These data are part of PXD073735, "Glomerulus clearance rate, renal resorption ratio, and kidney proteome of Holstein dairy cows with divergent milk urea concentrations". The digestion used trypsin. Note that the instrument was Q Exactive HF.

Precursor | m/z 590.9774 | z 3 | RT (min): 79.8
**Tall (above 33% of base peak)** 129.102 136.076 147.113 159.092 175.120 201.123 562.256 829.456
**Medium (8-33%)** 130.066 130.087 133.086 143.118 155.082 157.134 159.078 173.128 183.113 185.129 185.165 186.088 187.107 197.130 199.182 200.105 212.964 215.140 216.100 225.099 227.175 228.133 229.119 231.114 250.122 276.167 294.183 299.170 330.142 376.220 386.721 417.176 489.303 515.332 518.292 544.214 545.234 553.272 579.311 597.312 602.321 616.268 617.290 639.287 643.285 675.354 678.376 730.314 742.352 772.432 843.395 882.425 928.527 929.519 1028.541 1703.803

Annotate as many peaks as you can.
{"y(1) +K": 147.113, "y(3) +QT": 376.220, "y(4) +I": 489.303, "y(6) +PW": 772.432, "y(6)²⁺": 386.721, "y(7) +G": 829.456, "y(8) +V": 928.527, "b(3) +[-17.0265]-QFA": 330.142, "b(4) +S": 417.176, "b(5) +Q": 545.234, "b(6) +A": 616.268, "b(7) +N": 730.314, "b(8) +I": 843.395, "y(1)-H2O": 129.102, "y(1)-NH3": 130.087, "a(2)": 231.114, "int. ANI": 299.170, "immonium W": 159.092}

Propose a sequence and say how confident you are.
[-17.0265]-QFASQANIVGPWIQTK (prob. 99%)